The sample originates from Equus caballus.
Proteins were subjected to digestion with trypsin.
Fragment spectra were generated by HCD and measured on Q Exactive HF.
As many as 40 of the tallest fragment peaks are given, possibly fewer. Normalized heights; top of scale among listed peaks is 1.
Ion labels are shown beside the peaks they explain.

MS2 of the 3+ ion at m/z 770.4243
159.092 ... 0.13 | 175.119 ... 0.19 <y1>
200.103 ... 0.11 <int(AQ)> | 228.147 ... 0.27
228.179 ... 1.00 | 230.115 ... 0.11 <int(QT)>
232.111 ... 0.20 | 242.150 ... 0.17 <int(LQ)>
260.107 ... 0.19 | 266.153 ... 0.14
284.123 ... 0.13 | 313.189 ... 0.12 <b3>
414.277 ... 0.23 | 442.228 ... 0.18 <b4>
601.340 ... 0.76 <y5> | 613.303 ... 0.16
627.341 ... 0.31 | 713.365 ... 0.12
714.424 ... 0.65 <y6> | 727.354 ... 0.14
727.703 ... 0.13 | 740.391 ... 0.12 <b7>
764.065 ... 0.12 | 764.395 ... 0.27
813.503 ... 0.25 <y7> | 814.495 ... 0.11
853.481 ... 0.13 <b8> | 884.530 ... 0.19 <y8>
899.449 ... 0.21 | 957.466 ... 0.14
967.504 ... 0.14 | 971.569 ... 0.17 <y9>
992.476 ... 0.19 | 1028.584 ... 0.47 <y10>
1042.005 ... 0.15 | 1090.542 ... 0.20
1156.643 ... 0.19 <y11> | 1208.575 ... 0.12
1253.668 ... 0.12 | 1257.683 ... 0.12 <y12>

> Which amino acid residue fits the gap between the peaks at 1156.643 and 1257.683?
The interval measures 101.040 and matches threonine (T), residue mass 101.048.

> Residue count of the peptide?
Length: 22 residues.

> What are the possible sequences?
#1 LAQELQGLAQTQGSAVLGQQLR (prob. 0.99)

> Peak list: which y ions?
y1, y5, y6, y7, y8, y9, y10, y11 and y12.

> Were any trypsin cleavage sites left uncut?
No missed cleavages.

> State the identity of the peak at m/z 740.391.
The annotation at m/z 740.391 is b7, which stands for the first 7 residues (LAQELQG), charge 1+.

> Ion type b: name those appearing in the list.
b3, b4, b7 and b8.